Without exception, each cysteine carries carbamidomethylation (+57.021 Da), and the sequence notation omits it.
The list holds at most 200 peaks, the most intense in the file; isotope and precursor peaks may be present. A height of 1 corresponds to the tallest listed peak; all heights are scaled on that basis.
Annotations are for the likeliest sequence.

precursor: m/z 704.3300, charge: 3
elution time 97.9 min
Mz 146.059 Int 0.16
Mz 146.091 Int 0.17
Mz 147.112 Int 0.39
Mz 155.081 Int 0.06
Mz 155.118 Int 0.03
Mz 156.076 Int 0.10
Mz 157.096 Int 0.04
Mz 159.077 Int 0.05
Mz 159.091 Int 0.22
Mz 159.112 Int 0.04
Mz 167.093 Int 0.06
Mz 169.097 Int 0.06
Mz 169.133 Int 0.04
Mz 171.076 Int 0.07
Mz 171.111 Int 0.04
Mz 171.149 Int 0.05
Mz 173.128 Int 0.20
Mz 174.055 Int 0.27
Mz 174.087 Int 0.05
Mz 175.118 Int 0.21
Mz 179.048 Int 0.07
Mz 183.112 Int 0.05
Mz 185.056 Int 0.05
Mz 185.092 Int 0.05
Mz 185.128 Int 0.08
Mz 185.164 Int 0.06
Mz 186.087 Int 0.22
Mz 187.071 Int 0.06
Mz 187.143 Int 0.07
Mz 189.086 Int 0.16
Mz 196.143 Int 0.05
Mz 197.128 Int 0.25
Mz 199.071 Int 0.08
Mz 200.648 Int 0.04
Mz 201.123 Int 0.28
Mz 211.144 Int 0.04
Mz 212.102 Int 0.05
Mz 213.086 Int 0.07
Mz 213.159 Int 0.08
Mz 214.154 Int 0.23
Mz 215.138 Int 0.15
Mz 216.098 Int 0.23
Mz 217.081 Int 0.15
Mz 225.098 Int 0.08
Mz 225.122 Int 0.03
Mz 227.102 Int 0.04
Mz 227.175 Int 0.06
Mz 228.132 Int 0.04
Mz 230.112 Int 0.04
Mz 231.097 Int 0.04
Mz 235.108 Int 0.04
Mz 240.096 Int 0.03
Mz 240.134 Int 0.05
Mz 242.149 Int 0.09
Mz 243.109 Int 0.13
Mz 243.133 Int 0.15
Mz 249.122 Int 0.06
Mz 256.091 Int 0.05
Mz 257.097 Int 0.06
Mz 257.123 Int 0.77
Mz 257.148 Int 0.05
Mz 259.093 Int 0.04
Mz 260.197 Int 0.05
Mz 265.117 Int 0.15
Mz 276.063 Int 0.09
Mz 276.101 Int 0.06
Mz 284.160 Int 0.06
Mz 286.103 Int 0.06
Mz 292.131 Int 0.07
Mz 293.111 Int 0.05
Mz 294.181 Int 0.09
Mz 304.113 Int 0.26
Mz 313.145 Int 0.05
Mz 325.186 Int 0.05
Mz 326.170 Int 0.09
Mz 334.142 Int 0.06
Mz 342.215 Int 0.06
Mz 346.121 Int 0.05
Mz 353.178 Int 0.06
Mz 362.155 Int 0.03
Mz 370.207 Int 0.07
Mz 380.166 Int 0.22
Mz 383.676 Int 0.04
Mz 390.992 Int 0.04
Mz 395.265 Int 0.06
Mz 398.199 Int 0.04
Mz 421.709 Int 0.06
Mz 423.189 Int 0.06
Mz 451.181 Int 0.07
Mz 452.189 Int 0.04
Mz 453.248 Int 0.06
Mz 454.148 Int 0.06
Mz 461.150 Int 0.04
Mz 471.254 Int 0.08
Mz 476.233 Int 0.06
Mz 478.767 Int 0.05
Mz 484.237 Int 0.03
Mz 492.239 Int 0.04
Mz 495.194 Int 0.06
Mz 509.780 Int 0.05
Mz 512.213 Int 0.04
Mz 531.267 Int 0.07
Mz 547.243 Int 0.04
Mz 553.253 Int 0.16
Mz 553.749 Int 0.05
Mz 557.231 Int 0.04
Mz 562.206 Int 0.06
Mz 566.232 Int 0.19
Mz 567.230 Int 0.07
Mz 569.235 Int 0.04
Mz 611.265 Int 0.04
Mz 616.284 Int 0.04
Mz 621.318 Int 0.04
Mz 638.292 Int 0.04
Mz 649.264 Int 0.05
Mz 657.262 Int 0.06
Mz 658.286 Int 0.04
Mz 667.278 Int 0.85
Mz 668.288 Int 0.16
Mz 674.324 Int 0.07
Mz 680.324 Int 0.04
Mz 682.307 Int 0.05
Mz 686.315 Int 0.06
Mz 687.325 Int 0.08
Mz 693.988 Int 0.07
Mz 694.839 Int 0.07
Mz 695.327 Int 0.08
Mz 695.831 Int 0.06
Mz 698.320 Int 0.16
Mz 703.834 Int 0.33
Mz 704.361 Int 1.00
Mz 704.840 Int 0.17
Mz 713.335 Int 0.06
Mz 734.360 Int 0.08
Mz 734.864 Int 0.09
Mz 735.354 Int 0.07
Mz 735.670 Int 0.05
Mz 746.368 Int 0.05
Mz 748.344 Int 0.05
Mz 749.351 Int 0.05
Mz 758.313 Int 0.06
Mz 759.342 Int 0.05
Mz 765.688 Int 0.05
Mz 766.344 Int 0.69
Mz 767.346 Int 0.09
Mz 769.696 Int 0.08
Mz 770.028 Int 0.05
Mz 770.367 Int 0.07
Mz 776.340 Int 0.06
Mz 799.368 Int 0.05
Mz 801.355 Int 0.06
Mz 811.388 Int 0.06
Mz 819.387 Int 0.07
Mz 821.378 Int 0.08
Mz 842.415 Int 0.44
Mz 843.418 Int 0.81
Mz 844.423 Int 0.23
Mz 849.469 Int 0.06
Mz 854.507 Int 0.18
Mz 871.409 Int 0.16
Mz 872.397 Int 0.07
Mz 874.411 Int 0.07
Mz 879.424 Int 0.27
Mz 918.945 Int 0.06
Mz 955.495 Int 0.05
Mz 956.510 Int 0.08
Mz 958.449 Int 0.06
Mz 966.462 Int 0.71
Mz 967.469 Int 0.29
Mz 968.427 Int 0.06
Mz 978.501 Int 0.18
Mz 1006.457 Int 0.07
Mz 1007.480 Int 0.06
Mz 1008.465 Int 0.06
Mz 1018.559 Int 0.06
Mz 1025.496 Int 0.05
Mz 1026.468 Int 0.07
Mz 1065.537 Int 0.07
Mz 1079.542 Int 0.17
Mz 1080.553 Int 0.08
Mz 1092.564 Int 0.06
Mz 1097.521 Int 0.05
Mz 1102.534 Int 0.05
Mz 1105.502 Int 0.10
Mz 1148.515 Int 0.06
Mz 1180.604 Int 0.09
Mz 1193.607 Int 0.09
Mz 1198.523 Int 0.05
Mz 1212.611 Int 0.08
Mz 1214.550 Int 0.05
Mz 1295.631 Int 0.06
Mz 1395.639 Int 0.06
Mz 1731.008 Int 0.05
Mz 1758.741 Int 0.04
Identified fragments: {"156.076": "y1 +H", "243.109": "y2 +S", "380.166": "y3 +H", "495.194": "y4 +D", "566.232": "y5 +A", "667.278": "y6 +T", "334.142": "y6++", "766.344": "y7 +V", "383.676": "y7++", "879.424": "y8 +L", "966.462": "y9 +S", "1079.542": "y10 +L", "1180.604": "y11 +T", "1295.631": "y12 +D", "257.123": "b3 +AGQ", "370.207": "b4 +L", "471.254": "b5 +T", "687.325": "b7 +SE", "225.098": "y2-H2O", "362.155": "y3-H2O", "649.264": "y6-H2O", "531.267": "y10-H2O++", "240.096": "b3-NH3", "353.178": "b4-NH3", "453.248": "b5-H2O", "1214.550": "b12-H2O", "342.215": "a4", "698.320": "prec-H2O+++", "346.121": "internal-SEE", "461.150": "internal-SEED", "567.230": "y5 M+1", "767.346": "y7 M+1", "967.469": "y9 M+1", "1080.553": "y10 M+1"}
Top hit: AGQLTSEEDTLSLVTADHSH (prob. 0.90)
Mods: none; Formula: C87H139N25O36; Intensity explained: 28%; Bonds covered: 16 of 19; Precursor neutral mass: 2109.968 Da

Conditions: This sample is of Homo sapiens origin. Sample conditions: material: cultured cells; medium: RPMI 1640 with 10% fetal calf serum. The peptide ions were fragmented by HCD.